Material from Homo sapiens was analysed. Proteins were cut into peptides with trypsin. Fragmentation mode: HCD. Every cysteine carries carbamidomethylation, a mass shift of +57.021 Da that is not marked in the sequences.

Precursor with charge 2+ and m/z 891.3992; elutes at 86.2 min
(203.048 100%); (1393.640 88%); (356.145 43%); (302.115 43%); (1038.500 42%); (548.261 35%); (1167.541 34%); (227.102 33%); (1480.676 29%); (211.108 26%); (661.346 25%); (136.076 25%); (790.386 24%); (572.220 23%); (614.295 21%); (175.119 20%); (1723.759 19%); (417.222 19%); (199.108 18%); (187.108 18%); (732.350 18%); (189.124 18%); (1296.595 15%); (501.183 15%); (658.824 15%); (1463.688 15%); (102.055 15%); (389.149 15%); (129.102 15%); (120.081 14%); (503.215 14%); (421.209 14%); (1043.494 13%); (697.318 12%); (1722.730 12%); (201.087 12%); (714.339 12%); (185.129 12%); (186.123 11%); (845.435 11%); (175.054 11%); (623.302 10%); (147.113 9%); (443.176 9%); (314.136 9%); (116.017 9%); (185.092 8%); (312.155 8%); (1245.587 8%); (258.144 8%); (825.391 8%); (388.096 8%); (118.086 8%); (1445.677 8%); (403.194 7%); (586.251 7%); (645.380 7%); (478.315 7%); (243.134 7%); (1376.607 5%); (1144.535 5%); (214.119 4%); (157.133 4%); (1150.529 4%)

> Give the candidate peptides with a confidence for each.
[+42.0106]-CVSPEEFTEIMNQR
How sure: 0.99

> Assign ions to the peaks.
immonium E 102.06
immonium F 120.08
a1 175.05
y1 175.12
int(SP) 185.09
int(VS) 187.11
int(PE-28) 199.11
b1 203.05
int(PE) 227.10
int(EI) 243.13
b2 302.12
int(SPE) 314.14
int(PEE) 356.15
b3 389.15
y3 417.22
int(SPEE) 443.18
int(PEEF) 503.22
y4 548.26
y5 661.35
y11^2 697.32
y6 790.39
y8 1038.50
y9-17 1150.53
y9 1167.54
y10 1296.60
y11-17 1376.61
y11 1393.64
y12 1480.68

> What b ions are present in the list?
b1, b2 and b3.

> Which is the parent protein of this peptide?
Hydroxymethylglutaryl-CoA synthase, mitochondrial (HMGCS2, P54868), residues 454 to 467.

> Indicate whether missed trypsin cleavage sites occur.
No missed cleavages.